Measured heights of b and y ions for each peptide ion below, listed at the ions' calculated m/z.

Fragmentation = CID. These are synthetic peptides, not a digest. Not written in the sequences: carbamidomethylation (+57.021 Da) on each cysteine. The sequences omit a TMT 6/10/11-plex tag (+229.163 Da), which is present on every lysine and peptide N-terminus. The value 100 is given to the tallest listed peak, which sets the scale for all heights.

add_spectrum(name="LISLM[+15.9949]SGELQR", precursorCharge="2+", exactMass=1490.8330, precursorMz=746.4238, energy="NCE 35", masses=np.array([301.67, 303.18, 343.25, 345.18, 416.26, 456.34, 475.24, 518.76, 543.37, 545.30, 575.30, 602.33, 656.45, 689.36, 803.49, 836.39, 890.52, 947.54, 949.48, 1036.51, 1076.59, 1149.59, 1189.67, 1317.73]), heights=np.array([4, 6, 100, 9, 75, 87, 2, 2, 40, 19, 8, 32, 40, 42, 32, 23, 15, 11, 17, 89, 57, 75, 25, 25]), ann=["y5^2+", "y2", "b1", "y6^2+", "y3", "b2", "y8^2+", "y9^2+", "b3", "y4", "y10^2+", "y5", "b4", "y6", "b5", "y7", "b6", "b7", "y8", "y9", "b8", "y10", "b9", "b10"])

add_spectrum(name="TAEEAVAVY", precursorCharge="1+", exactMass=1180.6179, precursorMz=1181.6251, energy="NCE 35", masses=np.array([402.26, 531.30, 660.34, 731.38, 830.45, 901.48, 1000.55]), heights=np.array([3, 13, 32, 65, 91, 97, 100]), ann=["b2", "b3", "b4", "b5", "b6", "b7", "b8"])

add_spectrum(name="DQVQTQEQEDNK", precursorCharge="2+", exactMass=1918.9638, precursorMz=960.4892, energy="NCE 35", masses=np.array([345.20, 376.28, 473.26, 490.32, 572.32, 605.35, 700.38, 734.39, 801.43, 862.45, 929.49, 991.49, 1058.53, 1119.55, 1186.59, 1220.60, 1315.63, 1348.65, 1430.66, 1447.72, 1544.70, 1575.78]), heights=np.array([30, 11, 57, 100, 36, 25, 49, 18, 20, 30, 32, 23, 37, 16, 18, 47, 21, 27, 95, 15, 10, 16]), ann=["b1", "y1", "b2", "y2", "b3", "y3", "b4", "y4", "b5", "y5", "b6", "y6", "b7", "y7", "b8", "y8", "b9", "y9", "b10", "y10", "b11", "y11"])

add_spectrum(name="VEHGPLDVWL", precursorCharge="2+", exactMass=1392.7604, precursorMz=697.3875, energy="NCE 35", masses=np.array([318.18, 329.24, 375.21, 417.25, 431.75, 458.28, 489.27, 538.80, 595.34, 631.84, 645.36, 652.36, 742.41, 799.43, 862.50, 936.49, 977.53, 1076.59]), heights=np.array([9, 1, 1, 4, 5, 4, 75, 100, 18, 98, 1, 7, 2, 7, 8, 2, 13, 24]), ann=["y2", "b1", "b5^2+", "y3", "b6^2+", "b2", "b7^2+", "b8^2+", "b3", "b9^2+", "y5", "b4", "y6", "y7", "b6", "y8", "b7", "b8"])

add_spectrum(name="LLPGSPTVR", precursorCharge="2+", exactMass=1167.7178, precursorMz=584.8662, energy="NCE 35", masses=np.array([175.12, 274.19, 280.16, 343.25, 357.20, 375.24, 456.34, 472.29, 553.39, 559.32, 610.41, 616.34, 697.44, 713.39, 826.48, 895.55, 994.61]), heights=np.array([4, 2, 1, 63, 1, 1, 70, 4, 2, 2, 4, 5, 24, 100, 43, 10, 11]), ann=["y1", "y2", "y5^2+", "b1", "y7^2+", "y3", "b2", "y4", "b3", "y5", "b4", "y6", "b5", "y7", "y8", "b7", "b8"])